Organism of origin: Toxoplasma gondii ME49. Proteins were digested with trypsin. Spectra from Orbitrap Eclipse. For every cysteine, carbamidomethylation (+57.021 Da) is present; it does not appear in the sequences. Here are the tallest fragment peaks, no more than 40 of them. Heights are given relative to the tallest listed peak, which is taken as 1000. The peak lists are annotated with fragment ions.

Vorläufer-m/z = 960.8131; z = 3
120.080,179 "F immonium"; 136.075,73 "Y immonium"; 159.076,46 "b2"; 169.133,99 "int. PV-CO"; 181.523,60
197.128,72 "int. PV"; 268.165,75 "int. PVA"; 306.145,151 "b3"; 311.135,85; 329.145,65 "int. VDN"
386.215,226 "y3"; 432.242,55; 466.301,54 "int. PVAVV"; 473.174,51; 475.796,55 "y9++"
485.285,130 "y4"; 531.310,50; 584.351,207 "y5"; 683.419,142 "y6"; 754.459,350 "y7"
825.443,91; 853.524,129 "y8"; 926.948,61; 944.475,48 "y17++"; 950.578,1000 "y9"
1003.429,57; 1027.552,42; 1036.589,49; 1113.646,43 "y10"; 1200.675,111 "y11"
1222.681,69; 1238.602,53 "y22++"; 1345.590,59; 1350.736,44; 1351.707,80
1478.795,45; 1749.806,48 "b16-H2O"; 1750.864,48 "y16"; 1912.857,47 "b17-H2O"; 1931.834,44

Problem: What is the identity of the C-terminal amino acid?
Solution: Arginine (R).

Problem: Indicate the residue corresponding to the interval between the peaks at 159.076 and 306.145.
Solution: Spacing 147.069 -> phenylalanine (F), residue mass 147.068.

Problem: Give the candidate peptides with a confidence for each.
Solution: SAFVDNIFVHGYDSQSYPVAVVVPNR - 99%